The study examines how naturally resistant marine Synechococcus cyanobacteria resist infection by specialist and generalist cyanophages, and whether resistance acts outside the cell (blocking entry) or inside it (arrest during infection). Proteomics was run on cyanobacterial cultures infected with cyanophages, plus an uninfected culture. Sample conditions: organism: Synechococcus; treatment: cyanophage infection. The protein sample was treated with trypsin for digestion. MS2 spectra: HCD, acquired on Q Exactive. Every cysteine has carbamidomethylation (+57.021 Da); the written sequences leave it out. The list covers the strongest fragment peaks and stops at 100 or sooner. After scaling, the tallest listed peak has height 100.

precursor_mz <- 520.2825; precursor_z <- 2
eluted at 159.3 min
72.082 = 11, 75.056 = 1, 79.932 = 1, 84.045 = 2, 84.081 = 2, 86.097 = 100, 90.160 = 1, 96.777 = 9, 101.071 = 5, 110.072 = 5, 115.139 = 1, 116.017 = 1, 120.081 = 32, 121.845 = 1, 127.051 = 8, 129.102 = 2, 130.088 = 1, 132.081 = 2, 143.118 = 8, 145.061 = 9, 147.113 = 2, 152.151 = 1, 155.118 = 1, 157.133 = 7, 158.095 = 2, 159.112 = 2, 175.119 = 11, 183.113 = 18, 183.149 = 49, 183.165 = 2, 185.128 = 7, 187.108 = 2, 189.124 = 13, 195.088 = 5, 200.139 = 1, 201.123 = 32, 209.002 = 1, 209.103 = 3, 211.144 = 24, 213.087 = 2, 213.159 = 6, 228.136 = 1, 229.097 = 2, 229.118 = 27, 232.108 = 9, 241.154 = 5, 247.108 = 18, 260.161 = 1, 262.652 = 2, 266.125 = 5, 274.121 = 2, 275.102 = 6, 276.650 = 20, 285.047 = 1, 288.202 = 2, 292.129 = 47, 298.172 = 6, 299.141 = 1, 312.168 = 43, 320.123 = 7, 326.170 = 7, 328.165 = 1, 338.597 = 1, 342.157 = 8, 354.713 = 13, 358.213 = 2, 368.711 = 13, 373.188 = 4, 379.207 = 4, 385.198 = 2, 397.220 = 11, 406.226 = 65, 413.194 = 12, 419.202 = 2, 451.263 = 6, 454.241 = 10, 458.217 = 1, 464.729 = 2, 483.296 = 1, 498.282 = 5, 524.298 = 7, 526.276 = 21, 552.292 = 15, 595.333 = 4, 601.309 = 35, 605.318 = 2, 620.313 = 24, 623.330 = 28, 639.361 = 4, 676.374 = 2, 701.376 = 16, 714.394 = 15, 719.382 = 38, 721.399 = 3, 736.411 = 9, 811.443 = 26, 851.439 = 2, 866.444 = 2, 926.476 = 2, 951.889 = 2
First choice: LDPLFGHALG [99%]
Modifications: none | Chemical formula: C49H74N12O13 | Theoretical neutral mass: 1038.5498 Da | Measured neutral mass: 1038.550 Da | Residues whose order the peaks leave open: L9-G10
Peak identities: {"86.097": "imm L/I", "406.226": "y8++", "601.309": "y6", "120.081": "imm F", "201.123": "a2", "623.330": "internal PLFGHA", "229.118": "b2", "811.443": "y8", "552.292": "internal PLFGH", "714.394": "y7", "189.124": "y2", "413.194": "internal FGHA", "397.220": "y4", "454.241": "y5", "342.157": "internal FGH", "326.170": "b3", "298.172": "a3", "266.125": "internal GHA", "110.072": "imm H", "379.207": "y4-H2O", "926.476": "y9", "851.439": "b8", "358.213": "internal PLF", "260.161": "y3"}